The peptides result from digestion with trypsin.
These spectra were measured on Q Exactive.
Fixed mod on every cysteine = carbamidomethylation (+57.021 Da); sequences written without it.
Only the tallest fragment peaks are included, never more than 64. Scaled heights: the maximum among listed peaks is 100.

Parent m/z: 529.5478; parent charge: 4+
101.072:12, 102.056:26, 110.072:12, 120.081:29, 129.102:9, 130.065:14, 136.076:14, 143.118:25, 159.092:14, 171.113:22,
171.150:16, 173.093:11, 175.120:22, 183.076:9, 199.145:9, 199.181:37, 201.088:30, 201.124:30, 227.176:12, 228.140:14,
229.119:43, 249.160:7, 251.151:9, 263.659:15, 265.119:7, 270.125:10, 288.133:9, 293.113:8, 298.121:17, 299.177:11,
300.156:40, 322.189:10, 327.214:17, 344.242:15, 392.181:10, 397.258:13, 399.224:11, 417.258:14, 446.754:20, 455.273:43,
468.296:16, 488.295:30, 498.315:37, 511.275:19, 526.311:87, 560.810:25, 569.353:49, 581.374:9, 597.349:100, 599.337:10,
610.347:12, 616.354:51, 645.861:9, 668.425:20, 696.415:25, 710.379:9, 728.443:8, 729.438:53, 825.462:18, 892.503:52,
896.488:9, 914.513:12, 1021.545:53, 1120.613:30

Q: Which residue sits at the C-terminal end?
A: Arginine (R)

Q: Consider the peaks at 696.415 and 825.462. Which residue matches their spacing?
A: The spacing comes out at 129.047. That corresponds to glutamate (E), residue mass 129.043.

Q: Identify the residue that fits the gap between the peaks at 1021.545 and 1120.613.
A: Difference 99.068, in line with valine (V) (residue mass 99.068).

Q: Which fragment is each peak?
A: {"175.120": "y1 +R", "417.258": "y3 +NK", "488.295": "y4 +A", "616.354": "y5 +Q", "729.438": "y6 +L", "892.503": "y7 +Y", "446.754": "y7++", "1021.545": "y8 +E", "511.275": "y8++", "1120.613": "y9 +V", "560.810": "y9++", "610.347": "y10++ +V", "645.861": "y11++ +A", "710.379": "y12++ +E", "327.214": "b3 +RGI", "455.273": "b4 +Q", "228.140": "b4++", "526.311": "b5 +A", "263.659": "b5++", "597.349": "b6 +A", "299.177": "b6++", "696.415": "b7 +V", "825.462": "b8 +E", "896.488": "b9 +A", "498.315": "a5", "569.353": "a6", "668.425": "a7", "143.118": "GI-CO internal", "171.113": "GI internal", "171.150": "VV-CO internal", "173.093": "EA-CO internal", "183.076": "EA-H2O internal", "199.145": "VV internal", "201.088": "EA internal", "201.124": "VE-CO internal", "229.119": "VE internal", "265.119": "EY-CO internal", "293.113": "EY internal", "300.156": "AVE internal", "392.181": "VEY internal", "399.224": "VEAV internal", "101.072": "imm. Q", "102.056": "imm. E", "136.076": "imm. Y"}

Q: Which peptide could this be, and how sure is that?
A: RGIQAAVEAVVEYLQANKR [0.99]

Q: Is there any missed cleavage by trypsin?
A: 2 in total, after R1 and K18.

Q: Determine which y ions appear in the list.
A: y1, y3, y4, y5, y6, y7, y8, y9, y10, y11 and y12.

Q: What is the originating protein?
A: Heat shock protein 60 (hsp60, Q1K566), residues 141 to 159.